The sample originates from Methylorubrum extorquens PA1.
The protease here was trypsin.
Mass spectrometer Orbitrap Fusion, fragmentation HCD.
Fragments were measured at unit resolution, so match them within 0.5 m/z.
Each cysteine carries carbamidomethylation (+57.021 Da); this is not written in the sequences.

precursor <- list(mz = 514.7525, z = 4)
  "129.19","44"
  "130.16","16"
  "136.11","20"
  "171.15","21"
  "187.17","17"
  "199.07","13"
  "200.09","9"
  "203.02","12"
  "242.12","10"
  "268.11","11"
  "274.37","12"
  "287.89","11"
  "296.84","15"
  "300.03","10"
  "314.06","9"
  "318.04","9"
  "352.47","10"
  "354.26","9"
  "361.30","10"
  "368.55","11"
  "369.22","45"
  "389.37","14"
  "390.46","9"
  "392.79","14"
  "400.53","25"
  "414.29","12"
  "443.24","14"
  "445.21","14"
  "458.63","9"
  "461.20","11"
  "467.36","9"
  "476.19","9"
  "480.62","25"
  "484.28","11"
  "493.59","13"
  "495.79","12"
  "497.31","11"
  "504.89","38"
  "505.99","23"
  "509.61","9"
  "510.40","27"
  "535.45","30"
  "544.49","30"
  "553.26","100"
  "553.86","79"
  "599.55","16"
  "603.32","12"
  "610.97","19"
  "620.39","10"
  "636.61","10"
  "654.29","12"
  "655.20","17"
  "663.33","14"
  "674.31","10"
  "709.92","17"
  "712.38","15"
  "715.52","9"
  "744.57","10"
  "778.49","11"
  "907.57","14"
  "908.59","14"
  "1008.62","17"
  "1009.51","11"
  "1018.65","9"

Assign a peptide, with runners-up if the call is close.
LKNYTESDPTEDKPFGSK, probability 99%

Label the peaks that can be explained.
553.26  y(10)²⁺
369.22  y(10)³⁺
129.19  y(1)-H2O
504.89  y(9)²⁺
535.45  y(5)
510.40  parent-H2O⁴⁺
136.11  Y immonium
610.97  y(11)²⁺
1008.62  y(9)
907.57  y(8)
663.33  y(6)
654.29  y(12)²⁺
1009.51  y(9) M+1
778.49  y(7)
242.12  b(2)
620.39  b(5)

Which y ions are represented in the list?
y5, y6, y7, y8, y9, y10, y11 and y12.

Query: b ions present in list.
b2 and b5.

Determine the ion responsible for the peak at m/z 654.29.
The peak at m/z 654.29 comes from y(12)²⁺, that is, the last 12 residues (SDPTEDKPFGSK), charge 2+.

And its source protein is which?
Xanthine dehydrogenase family protein molybdopterin-binding subunit (KEC54_04175, A0AAX3WJ25), residues 392 to 409; the same sequence is also encoded elsewhere (other genes: 1).